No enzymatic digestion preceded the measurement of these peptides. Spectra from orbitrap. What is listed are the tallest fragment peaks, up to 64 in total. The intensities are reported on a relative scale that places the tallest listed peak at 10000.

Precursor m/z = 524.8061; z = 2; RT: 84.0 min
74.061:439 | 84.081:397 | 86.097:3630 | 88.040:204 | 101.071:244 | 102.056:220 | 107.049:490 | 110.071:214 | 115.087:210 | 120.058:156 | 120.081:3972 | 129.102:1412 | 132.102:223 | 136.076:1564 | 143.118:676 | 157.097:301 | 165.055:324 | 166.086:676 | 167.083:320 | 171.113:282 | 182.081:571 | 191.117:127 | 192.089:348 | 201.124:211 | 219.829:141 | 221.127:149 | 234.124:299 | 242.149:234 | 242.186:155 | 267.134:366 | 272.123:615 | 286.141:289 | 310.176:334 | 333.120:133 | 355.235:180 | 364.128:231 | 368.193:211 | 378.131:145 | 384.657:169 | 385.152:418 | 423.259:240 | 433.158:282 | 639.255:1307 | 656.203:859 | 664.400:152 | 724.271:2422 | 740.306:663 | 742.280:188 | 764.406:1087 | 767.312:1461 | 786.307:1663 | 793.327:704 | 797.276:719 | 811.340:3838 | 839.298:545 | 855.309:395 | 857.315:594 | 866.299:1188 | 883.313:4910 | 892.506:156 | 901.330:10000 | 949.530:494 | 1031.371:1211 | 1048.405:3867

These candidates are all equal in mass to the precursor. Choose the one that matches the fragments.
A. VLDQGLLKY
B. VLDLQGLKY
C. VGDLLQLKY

C
In terms of matched b and y ions, the counts are 4 for A, 4 for B and 8 for C.

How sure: 0.99
Fragment matches:
* 86.097 = immonium L/I
* 136.076 = immonium Y
* 129.102 = a2+
* 272.123 = b3+
* 182.081 = y1+
* 949.530 = y8+
* 84.081 = immonium K-NH3
* 310.176 = y2+
* 157.097 = b2+
* 101.071 = immonium Q
* 423.259 = y3+
* 88.040 = immonium D
* 892.506 = y7+
* 664.400 = y5+